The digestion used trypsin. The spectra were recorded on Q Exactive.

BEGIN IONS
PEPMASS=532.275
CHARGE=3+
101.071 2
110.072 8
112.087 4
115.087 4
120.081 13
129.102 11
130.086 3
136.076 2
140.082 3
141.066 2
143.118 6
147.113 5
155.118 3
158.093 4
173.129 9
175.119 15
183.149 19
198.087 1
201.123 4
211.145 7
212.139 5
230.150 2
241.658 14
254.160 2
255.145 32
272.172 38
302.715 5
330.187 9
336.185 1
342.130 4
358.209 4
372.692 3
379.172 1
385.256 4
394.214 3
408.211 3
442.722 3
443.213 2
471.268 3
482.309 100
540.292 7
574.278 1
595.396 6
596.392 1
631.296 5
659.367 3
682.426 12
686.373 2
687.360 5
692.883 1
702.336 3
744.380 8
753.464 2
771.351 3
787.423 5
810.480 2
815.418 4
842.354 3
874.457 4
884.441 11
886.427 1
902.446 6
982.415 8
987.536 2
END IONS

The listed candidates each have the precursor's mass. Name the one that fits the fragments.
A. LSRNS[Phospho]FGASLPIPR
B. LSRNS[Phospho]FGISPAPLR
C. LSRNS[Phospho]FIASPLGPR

Final answer: A, LSRNS[Phospho]FGASLPIPR.

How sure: secure, 98%
Fragment matches: 112.09: imm. R-17 | 120.08: imm. F | 158.09: y1-17 | 173.13: a2 | 175.12: y1 | 183.15: int. LP-28 | 201.12: b2 | 211.15: int. LP | 241.66: y4(2+) | 254.16: y2-18 | 255.15: y2-17 | 272.17: y2 | 372.69: b7-98(2+) | 385.26: y3 | 408.21: b8-98(2+) | 471.27: b4 | 482.31: y4 | 540.29: b5-98 | 595.40: y5 | 682.43: y6 | 687.36: b6-98 | 702.34: b13-17(2+) | 744.38: b7-98 | 753.46: y7 | 810.48: y8 | 815.42: b8-98 | 842.35: b7 | 902.45: b9-98 | 982.42: b9-18